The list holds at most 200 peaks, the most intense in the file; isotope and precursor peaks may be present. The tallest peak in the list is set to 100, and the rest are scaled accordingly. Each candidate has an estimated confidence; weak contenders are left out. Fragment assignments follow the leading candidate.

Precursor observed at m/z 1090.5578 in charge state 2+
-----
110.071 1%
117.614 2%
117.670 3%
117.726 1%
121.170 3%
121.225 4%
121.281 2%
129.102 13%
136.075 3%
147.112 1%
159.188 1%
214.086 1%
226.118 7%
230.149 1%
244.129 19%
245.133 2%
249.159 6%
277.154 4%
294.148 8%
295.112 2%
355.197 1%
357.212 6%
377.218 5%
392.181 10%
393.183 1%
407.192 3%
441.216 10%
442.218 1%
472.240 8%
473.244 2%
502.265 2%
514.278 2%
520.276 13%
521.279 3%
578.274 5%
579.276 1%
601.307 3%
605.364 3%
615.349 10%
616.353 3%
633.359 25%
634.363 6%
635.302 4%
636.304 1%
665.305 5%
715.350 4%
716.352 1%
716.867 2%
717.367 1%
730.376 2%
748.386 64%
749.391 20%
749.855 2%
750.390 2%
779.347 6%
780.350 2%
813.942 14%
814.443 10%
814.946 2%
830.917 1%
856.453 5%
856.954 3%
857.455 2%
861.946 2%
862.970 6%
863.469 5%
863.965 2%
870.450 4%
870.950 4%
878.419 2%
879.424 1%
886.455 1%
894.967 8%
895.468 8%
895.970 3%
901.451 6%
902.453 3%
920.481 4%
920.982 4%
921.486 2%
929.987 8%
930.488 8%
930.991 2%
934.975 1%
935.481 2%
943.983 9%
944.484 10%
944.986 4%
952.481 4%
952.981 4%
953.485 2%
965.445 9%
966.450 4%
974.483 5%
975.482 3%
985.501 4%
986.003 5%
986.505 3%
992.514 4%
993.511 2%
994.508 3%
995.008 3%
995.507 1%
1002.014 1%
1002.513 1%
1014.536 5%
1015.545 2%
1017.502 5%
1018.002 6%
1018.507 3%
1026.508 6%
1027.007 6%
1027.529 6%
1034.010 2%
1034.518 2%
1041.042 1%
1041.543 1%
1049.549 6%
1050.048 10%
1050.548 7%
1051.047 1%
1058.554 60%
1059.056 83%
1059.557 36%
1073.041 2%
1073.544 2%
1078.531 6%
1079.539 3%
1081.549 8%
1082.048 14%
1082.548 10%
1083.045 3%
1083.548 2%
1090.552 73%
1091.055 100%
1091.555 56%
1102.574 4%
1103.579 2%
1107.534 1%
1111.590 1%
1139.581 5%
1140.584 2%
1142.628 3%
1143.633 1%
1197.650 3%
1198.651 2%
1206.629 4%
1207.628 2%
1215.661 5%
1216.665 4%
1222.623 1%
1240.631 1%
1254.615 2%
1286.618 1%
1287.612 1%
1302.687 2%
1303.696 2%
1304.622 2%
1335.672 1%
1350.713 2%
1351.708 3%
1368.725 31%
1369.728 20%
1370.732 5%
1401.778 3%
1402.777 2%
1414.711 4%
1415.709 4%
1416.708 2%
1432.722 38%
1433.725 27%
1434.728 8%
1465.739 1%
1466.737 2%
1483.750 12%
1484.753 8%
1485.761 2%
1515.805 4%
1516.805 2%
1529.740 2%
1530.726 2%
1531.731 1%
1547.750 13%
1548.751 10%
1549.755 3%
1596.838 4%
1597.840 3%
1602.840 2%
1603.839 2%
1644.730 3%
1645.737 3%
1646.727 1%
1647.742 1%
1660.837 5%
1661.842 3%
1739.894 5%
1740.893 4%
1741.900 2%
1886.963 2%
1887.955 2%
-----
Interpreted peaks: imm. H 110.07, y1-H2O+ 129.10, imm. Y 136.08, y1+ 147.11, y2-CH4SO+ 230.15, int. DK 244.13, int. DK 13C 245.13, a2+ 249.16, b2+ 277.15, y2+ 294.15, int. FM(+15.99) 295.11, int. PEK 355.20, int. DKI 357.21, y3-CH4SO+ 377.22, b3+ 392.18, b3+ 13C 393.18, int. YDK 407.19, y3+ 441.22, y3+ 13C 442.22, int. DKID 472.24, int. DKID 13C 473.24, b4-H2O+ 502.27, y4-CH4SO+ 514.28, b4+ 520.28, b4+ 13C 521.28, y4+ 578.27, y4+ 13C 579.28, y5-CH4SO+ 601.31, a5+ 605.36, b5-H2O+ 615.35, b5-H2O+ 13C 616.35, b5+ 633.36, b5+ 13C 634.36, y5+ 665.31, y6-CH4SO+ 715.35, y6-CH4SO+ 13C 716.35, y12++ 716.87, y12++ 13C 717.37, b6-H2O+ 730.38, b6+ 748.39, b6+ 13C 749.39, b6+ 13C2 750.39, y6+ 779.35, y6+ 13C 780.35, y14++ 830.92, y15-CH4SO++ 862.97, y15-CH4SO++ 13C 863.47, y15-CH4SO++ 13C2 863.97, b15++ 870.45, b15++ 13C 870.95, y7+ 878.42, y7+ 13C 879.42, y15-NH3++ 886.46, y15++ 894.97, y15++ 13C 895.47, y15++ 13C2 895.97, y8-CH4SO+ 901.45, y8-CH4SO+ 13C 902.45, y16-CH4SO++ 920.48, y16-CH4SO++ 13C 920.98, y16-CH4SO++ 13C2 921.49, b16-H2O++ 934.98, b16-H2O++ 13C 935.48, b16++ 943.98, b16++ 13C 944.48, b16++ 13C2 944.99, y16++ 952.48, y16++ 13C 952.98, y16++ 13C2 953.49, y8+ 965.45, y8+ 13C 966.45, b8+ 974.48, b8+ 13C 975.48, y17-CH4SO++ 1002.01, y17-CH4SO++ 13C 1002.51, y9-CH4SO+ 1014.54, y9-CH4SO+ 13C 1015.55, b17++ 1017.50, b17++ 13C 1018.00, b17++ 13C2 1018.51, y17++ 1034.01, y17++ 13C 1034.52, prec-CH4SO++ 1058.55, prec-CH4SO++ 13C 1059.06, prec-CH4SO++ 13C2 1059.56, y9+ 1078.53, y9+ 13C 1079.54, prec-H2O++ 1081.55, prec-NH3++ 1082.05, prec-NH3++ 13C 1082.55, prec-NH3++ 13C2 1083.05, prec-NH3++ 13C3 1083.55, prec++ 1090.55, prec++ 13C 1091.06, prec++ 13C2 1091.56, b9+ 1102.57, b9+ 13C 1103.58, y10-CH4SO+ 1142.63, y10-CH4SO+ 13C 1143.63, b10-H2O+ 1197.65, b10-H2O+ 13C 1198.65, y10+ 1206.63, y10+ 13C 1207.63, b10+ 1215.66, b10+ 13C 1216.67, b11+ 1302.69, b11+ 13C 1303.70, y11+ 1335.67, y12-CH4SO+ 1368.73, y12-CH4SO+ 13C 1369.73, y12-CH4SO+ 13C2 1370.73, y12-H2O+ 1414.71, y12-NH3+ 1415.71, y12-NH3+ 13C 1416.71, y12+ 1432.72, y12+ 13C 1433.73, y12+ 13C2 1434.73, y13-CH4SO+ 1483.75, y13-CH4SO+ 13C 1484.75, y13-CH4SO+ 13C2 1485.76, b13+ 1515.81, b13+ 13C 1516.81, y13-H2O+ 1529.74, y13+ 1547.75, y13+ 13C 1548.75, y13+ 13C2 1549.76, y14-CH4SO+ 1596.84, y14-CH4SO+ 13C 1597.84, b14+ 1602.84, b14+ 13C 1603.84, y14+ 1660.84, y14+ 13C 1661.84, b15+ 1739.89, b15+ 13C 1740.89, b15+ 13C2 1741.90, b16+ 1886.96, b16+ 13C 1887.96
Candidate sequences:
- LYDKIDPEKLSVNSHFM(+15.99)K | high, 99%
Theoretical neutral mass: 2179.0983 Da
Precursor error: +1.2 ppm
Cleavages seen: 17 of 17
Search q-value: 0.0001
Residues whose order the peaks leave open: none

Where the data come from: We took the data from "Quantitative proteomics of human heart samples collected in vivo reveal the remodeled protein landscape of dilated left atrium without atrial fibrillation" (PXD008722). Origin (species): Homo sapiens. Experimental condition: material: right atrium biopsy; clinical group: mitral valve regurgitation; fraction: 4. Digestion: trypsin. The instrument was Q Exactive, and the fragmentation method was HCD.